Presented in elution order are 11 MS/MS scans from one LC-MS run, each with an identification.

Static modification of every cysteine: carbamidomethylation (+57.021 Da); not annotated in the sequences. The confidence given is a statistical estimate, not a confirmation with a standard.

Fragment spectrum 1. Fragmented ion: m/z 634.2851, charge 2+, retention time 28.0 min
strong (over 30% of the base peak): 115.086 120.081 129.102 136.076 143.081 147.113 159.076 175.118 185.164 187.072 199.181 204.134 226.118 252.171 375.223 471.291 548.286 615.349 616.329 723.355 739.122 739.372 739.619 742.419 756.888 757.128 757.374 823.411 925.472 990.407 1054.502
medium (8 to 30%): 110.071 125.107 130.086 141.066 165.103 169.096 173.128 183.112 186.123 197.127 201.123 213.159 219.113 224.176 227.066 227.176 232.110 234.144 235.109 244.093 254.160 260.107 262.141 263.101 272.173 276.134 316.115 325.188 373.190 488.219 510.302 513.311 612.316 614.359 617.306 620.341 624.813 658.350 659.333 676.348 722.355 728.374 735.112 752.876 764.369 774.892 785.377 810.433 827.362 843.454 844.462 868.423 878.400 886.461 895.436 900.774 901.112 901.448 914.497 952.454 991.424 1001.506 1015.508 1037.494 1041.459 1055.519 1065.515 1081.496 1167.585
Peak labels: 147.113 -> y1 +K, 204.134 -> y2 +G, 548.286 -> y6, 676.348 -> y7 +Q, 823.411 -> y8 +F, 952.454 -> y9 +E, 1081.496 -> y10 +E, 187.072 -> b2 +GE, 316.115 -> b3 +E, 129.102 -> y1-H2O, 130.086 -> y1-NH3, 186.123 -> y2-H2O, 159.076 -> a2, 120.081 -> F immonium
Call: GEEEFQGGMVGK (confidence 0.99)

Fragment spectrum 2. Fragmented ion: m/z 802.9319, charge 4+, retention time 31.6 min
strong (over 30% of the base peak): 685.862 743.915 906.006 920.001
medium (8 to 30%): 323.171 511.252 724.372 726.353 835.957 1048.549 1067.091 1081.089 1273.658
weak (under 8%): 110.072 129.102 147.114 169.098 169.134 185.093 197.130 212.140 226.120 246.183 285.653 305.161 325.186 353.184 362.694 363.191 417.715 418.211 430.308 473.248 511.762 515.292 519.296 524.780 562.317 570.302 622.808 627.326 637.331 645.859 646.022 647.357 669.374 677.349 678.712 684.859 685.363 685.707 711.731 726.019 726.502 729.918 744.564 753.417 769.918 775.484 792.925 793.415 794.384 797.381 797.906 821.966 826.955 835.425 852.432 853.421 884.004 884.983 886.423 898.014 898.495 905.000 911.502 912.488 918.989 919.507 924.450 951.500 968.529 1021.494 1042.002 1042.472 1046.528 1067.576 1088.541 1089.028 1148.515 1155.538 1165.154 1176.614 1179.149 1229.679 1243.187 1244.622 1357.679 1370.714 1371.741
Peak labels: 473.248 -> y5, 570.302 -> y6 +P, 285.653 -> y6 2+, 627.326 -> y7 +G, 724.372 -> y8 +P, 362.694 -> y8 2+, 852.432 -> y9 +Q, 951.500 -> y10 +V, 1048.549 -> y11 +P, 524.780 -> y11 2+, 1176.614 -> y12 +Q, 1273.658 -> y13 +P, 637.331 -> y13 2+, 1370.714 -> y14 +P, 685.862 -> y14 2+, 769.918 -> y16 2+ +PA, 645.859 -> b13 2+, 743.915 -> b15 2+ +PV, 835.957 -> b17 2+ +PS, 920.001 -> b19 2+ +PA, 968.529 -> b20 2+ +P, 646.022 -> b20 3+, 1081.089 -> b22 2+ +PQ, 753.417 -> b23 3+ +P, 1179.149 -> b24 2+ +V, 1243.187 -> b25 2+ +Q, 305.161 -> y7-H2O 2+, 417.715 -> y9-H2O 2+, 418.211 -> y9-NH3 2+, 677.349 -> y14-NH3 2+, 826.955 -> b17-H2O 2+, 911.502 -> b19-NH3 2+, 169.098 -> int PA, 169.134 -> int PV-CO, 185.093 -> int PS, 197.130 -> int PV, 226.120 -> int PQ, 323.171 -> int PPQ, 325.186 -> int QPV, 353.184 -> int PSPA, 519.296 -> int PPQPV
Call: RANSVQAARPAPAPVPSPAPPQPVQPGPPGGSR (confidence 0.90)

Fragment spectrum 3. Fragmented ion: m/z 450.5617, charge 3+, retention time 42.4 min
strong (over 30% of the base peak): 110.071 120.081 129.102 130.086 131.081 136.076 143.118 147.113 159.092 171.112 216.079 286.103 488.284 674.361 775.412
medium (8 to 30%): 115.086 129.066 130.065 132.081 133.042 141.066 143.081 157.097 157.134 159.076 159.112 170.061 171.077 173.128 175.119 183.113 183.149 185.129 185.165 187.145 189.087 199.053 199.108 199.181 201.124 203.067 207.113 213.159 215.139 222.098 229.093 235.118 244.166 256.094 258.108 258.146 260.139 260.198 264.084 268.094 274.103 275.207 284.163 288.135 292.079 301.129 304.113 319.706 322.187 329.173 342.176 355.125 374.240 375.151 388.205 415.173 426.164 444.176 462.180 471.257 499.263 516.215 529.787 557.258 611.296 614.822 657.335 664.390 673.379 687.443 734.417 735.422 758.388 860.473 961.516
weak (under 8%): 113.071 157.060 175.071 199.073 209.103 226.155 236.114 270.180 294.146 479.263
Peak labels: 147.113 -> y1 +K, 260.198 -> y2 +L, 374.240 -> y3 +N, 488.284 -> y4 +N, 674.361 -> y5 +W, 775.412 -> y6 +T, 388.205 -> y6 2+, 159.076 -> b2 +AS, 274.103 -> b3 +D, 375.151 -> b4 +T, 462.180 -> b5 +S, 129.102 -> y1-H2O, 130.086 -> y1-NH3, 471.257 -> y4-NH3, 657.335 -> y5-NH3, 329.173 -> y5-NH3 2+, 758.388 -> y6-NH3, 479.263 -> y8-H2O 2+, 529.787 -> y9-H2O 2+, 141.066 -> b2-H2O, 256.094 -> b3-H2O, 444.176 -> b5-H2O, 557.258 -> b6-H2O, 131.081 -> a2, 286.103 -> int SDT-H2O, 304.113 -> int SDT, 342.176 -> int NNL, 415.173 -> int WNN, 159.092 -> W immonium
Call: ASDTSITWNNLK (confidence 0.99)

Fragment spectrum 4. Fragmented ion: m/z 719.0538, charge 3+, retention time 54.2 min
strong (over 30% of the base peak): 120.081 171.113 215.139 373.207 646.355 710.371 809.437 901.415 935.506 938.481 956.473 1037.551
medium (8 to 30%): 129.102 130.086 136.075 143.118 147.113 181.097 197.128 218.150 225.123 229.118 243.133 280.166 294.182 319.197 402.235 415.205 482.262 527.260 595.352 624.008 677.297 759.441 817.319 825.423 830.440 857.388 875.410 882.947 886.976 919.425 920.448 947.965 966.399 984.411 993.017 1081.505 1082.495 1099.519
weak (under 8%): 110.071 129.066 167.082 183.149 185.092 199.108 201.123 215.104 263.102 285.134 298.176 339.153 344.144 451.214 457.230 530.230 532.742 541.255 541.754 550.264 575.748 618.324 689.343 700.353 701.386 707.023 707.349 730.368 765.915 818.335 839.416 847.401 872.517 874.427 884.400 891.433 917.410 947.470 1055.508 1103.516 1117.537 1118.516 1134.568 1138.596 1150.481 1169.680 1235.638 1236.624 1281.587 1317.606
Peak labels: 147.113 -> y1 +K, 294.182 -> y2 +F, 197.128 -> y3 2+ +V, 765.915 -> y13 2+, 830.440 -> y14 2+ +E, 886.976 -> y15 2+ +L, 935.506 -> y16 2+ +P, 624.008 -> y16 3+, 993.017 -> y17 2+ +D, 171.113 -> b2 +AV, 129.102 -> y1-H2O, 130.086 -> y1-NH3, 143.118 -> a2, 120.081 -> F immonium
Call: AVDPLEERVPVQNDVTVFK (confidence 0.99)

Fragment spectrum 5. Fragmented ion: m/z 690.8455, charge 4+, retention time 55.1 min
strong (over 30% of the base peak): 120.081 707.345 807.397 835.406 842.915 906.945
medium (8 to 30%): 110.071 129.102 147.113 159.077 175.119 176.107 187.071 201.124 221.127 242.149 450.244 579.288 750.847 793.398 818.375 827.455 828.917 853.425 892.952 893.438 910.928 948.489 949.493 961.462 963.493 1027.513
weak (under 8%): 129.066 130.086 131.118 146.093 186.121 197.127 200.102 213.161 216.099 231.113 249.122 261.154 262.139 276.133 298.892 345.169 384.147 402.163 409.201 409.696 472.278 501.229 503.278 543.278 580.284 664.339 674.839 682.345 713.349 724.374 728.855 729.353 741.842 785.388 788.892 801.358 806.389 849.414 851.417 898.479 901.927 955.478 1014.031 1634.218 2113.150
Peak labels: 175.119 -> y1 +R, 450.244 -> y3 +FQ, 579.288 -> y4 +E, 707.345 -> y5 +Q, 835.406 -> y6 +Q, 948.489 -> y7 +L, 729.353 -> b6, 750.847 -> b12 2+, 807.397 -> b13 2+ +L, 842.915 -> b14 2+ +A, 906.945 -> b15 2+ +Q, 963.493 -> b16 2+ +L, 1027.513 -> b17 2+ +Q, 345.169 -> y5-H2O 2+, 818.375 -> y6-NH3, 409.201 -> y6-H2O 2+, 409.696 -> y6-NH3 2+, 249.122 -> b4-NH3 2+, 741.842 -> b12-H2O 2+, 201.124 -> a2, 200.102 -> int AQ, 216.099 -> int QS, 242.149 -> int QL, 276.133 -> int FQ, 120.081 -> F immonium
Call: DLERQSEQQRETLAQLQQEFQR (confidence 0.90)

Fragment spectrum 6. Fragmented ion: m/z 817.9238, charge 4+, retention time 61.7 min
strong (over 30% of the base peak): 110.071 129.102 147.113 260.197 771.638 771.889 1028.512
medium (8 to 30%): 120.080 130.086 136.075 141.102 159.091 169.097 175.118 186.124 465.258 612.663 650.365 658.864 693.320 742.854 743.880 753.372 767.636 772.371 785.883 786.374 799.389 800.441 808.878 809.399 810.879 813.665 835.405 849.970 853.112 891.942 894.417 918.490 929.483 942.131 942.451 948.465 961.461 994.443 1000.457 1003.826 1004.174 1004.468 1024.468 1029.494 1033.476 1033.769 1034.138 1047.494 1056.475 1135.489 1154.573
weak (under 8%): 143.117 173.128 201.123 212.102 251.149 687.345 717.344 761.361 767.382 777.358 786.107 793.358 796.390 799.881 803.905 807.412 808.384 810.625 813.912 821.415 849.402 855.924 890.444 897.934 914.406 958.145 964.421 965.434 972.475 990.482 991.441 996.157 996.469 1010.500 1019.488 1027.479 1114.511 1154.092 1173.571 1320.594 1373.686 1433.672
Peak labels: 147.113 -> y1 +K, 260.197 -> y2 +I, 465.258 -> y8 2+, 1173.571 -> y10 +ED, 1373.686 -> y12 +TV, 687.345 -> y12 2+, 743.880 -> y13 2+ +I, 800.441 -> y14 2+ +L, 849.970 -> y15 2+ +V, 918.490 -> y16 2+ +H, 612.663 -> y16 3+, 650.365 -> y17 3+ +L, 1154.092 -> y20 2+ +NED, 807.412 -> y21 3+ +L, 853.112 -> y22 3+ +H, 958.145 -> y24 3+ +WE, 996.157 -> y25 3+ +N, 1028.512 -> y26 3+ +P, 771.638 -> y26 4+, 186.124 -> b2 +GK, 849.402 -> b7, 1320.594 -> b11, 1433.672 -> b12 +L, 717.344 -> b12 2+, 785.883 -> b13 2+ +H, 835.405 -> b14 2+ +V, 891.942 -> b15 2+ +L, 1003.826 -> b26 3+, 129.102 -> y1-H2O, 130.086 -> y1-NH3, 169.097 -> b2-NH3, 777.358 -> b13-NH3 2+, 990.482 -> b17-NH3 2+, 813.665 -> precursor-NH3 4+, 110.071 -> H immonium, 159.091 -> W immonium, 771.889 -> y26 4+ iso1, 813.912 -> precursor-NH3 4+ iso1
Call: GKPNWEHLNEDLHVLITVEDAQNRAEIK (confidence 0.99)

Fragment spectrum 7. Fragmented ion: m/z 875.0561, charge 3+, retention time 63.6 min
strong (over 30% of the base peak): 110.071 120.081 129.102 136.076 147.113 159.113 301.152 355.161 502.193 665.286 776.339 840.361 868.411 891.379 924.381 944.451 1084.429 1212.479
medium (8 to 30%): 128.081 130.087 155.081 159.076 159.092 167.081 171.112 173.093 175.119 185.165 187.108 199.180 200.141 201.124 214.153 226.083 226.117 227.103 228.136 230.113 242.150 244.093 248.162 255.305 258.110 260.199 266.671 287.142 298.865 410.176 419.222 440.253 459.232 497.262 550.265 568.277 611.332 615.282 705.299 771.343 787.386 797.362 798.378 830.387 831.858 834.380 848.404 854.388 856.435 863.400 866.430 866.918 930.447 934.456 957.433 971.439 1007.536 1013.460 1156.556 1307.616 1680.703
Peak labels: 147.113 -> y1 +K, 248.162 -> y2 +T, 419.222 -> y4 +GN, 550.265 -> y5 +M, 665.286 -> y6 +D, 924.381 -> y8 +MQ, 1084.429 -> y9 +C, 1212.479 -> y10 +Q, 840.361 -> y14 2+, 187.108 -> b2 +SV, 301.152 -> b3 +N, 944.451 -> b8, 129.102 -> y1-H2O, 130.087 -> y1-NH3, 173.093 -> y3-NH3 2+, 776.339 -> y7-NH3, 831.858 -> y14-NH3 2+, 159.113 -> a2, 355.161 -> int PEQ, 159.092 -> W immonium
Call: SVNLDQWTPEQIQCMQDMGNTK (confidence 0.99)

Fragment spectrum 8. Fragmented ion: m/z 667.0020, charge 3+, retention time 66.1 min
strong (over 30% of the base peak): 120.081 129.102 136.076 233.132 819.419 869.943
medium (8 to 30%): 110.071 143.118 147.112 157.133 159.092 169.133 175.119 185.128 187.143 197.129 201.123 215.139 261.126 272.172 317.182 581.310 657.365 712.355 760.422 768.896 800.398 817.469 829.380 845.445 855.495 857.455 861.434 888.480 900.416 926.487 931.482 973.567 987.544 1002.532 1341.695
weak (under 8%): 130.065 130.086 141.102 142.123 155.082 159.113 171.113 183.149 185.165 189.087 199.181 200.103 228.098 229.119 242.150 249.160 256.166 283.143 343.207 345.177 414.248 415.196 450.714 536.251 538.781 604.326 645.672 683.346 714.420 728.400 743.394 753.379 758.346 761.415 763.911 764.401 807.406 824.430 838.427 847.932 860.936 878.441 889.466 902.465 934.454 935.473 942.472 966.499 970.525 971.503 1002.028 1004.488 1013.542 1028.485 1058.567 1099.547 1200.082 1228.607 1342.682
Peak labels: 175.119 -> y1 +R, 581.310 -> y9 2+, 712.355 -> y11 2+ +FD, 768.896 -> y12 2+ +L, 819.419 -> y13 2+ +T, 869.943 -> y14 2+ +T, 926.487 -> y15 2+ +I, 261.126 -> b2 +M(ox)I, 860.936 -> y14-H2O 2+, 861.434 -> y14-NH3 2+, 197.129 -> b2-CH4SO, 233.132 -> a2, 645.672 -> precursor-CH4SO 3+, 120.081 -> F immonium
Call: M(ox)ITTLFDTMRIEELNR (confidence 0.90)

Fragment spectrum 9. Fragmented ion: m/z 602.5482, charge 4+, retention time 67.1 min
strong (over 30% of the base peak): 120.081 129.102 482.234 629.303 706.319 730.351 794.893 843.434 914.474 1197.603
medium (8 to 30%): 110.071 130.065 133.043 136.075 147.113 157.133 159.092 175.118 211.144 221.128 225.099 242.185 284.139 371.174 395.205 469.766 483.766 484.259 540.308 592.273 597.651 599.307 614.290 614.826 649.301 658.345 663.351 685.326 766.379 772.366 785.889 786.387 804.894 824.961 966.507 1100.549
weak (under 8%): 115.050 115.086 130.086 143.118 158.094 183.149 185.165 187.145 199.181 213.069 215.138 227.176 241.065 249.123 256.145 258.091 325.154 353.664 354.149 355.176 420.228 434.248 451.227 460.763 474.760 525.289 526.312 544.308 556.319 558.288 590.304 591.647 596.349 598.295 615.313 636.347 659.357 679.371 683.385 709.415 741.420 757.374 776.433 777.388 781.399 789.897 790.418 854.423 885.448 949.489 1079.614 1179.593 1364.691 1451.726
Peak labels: 147.113 -> y1 +K, 420.228 -> y3 +CL, 592.273 -> y5 +GD, 649.301 -> y6 +G, 325.154 -> y6 2+, 706.319 -> y7 +G, 353.664 -> y7 2+, 757.374 -> y21 3+, 225.099 -> b2 +HS, 558.288 -> b9 2+, 614.826 -> b10 2+ +I, 658.345 -> b11 2+ +S, 766.379 -> b13 2+ +TD, 794.893 -> b14 2+ +G, 129.102 -> y1-H2O, 130.086 -> y1-NH3, 242.185 -> y2-H2O, 785.889 -> b14-H2O 2+, 786.387 -> b14-NH3 2+, 598.295 -> precursor-NH3 4+, 110.071 -> H immonium, 120.081 -> F immonium, 133.043 -> C(cam) immonium
Call: HSMLTIFREISTDGLGGGDCLK (confidence 0.99)
Apparently also in the isolation window: ANDTQEFNLSAYFER (3+), giving 175.118 -> y1, 451.227 -> y3, 614.290 -> y4, 685.326 -> y5, 772.366 -> y6, 885.448 -> y7

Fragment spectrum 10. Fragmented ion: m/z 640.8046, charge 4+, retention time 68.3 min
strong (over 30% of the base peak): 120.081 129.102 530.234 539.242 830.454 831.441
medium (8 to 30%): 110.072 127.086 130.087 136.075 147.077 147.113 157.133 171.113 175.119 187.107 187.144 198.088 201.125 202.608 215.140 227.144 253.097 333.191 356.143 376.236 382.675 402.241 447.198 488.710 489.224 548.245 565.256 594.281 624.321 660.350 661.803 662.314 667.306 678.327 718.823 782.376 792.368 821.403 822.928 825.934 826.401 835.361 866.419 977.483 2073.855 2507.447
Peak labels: 147.113 -> y1 +K, 333.191 -> y2 +W, 660.350 -> y6, 830.454 -> y8 +GL, 977.483 -> y9 +M(ox), 382.675 -> b6 2+, 447.198 -> b7 2+ +E, 548.245 -> b9 2+ +TT, 661.803 -> b11 2+ +LN, 718.823 -> b12 2+ +N, 792.368 -> b13 2+ +F, 129.102 -> y1-H2O, 130.087 -> y1-NH3, 488.710 -> b8-H2O 2+, 539.242 -> b9-H2O 2+, 171.113 -> int GL, 187.144 -> int TL-CO, 215.140 -> int TL, 110.072 -> H immonium, 120.081 -> F immonium
Call: HQHVFDETTLNNFM(ox)GLGQAAWK (confidence 0.90)

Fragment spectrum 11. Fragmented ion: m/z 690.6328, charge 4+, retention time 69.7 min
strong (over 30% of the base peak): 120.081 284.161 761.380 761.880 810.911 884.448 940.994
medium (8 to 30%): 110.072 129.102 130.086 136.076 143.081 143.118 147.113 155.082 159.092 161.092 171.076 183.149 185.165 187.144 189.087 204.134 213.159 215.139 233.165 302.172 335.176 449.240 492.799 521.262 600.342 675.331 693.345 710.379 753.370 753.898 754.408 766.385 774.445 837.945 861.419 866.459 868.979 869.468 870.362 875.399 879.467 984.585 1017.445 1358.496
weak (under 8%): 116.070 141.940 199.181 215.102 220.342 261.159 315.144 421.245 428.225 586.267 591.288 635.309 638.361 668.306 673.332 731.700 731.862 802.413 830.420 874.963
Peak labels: 147.113 -> y1 +K, 774.445 -> y6, 984.585 -> y8 +PI, 492.799 -> y8 2+, 213.159 -> b2 +VL, 710.379 -> b13 2+, 753.898 -> b14 2+ +S, 802.413 -> b15 2+ +P, 837.945 -> b16 2+ +A, 129.102 -> y1-H2O, 130.086 -> y1-NH3, 879.467 -> b17-H2O 2+, 185.165 -> a2, 110.072 -> H immonium, 159.092 -> W immonium
Call: VLLEEGSAHRLVDSPATPIWQLISK (confidence 0.90)

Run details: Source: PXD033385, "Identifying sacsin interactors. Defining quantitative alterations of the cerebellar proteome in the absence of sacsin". Species in the dataset: Homo sapiens and Mus musculus. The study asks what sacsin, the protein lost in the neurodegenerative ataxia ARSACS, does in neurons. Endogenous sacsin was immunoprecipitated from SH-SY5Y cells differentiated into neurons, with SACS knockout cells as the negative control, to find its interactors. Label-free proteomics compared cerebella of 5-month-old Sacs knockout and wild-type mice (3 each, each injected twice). Sample details: strain: C57BL/6; material: cerebellum; genotype: wild type; extract: whole tissue lysate (8 M urea); method: Orbitrap Exploris 480. Digested with trypsin. Which fragmentation method? HCD.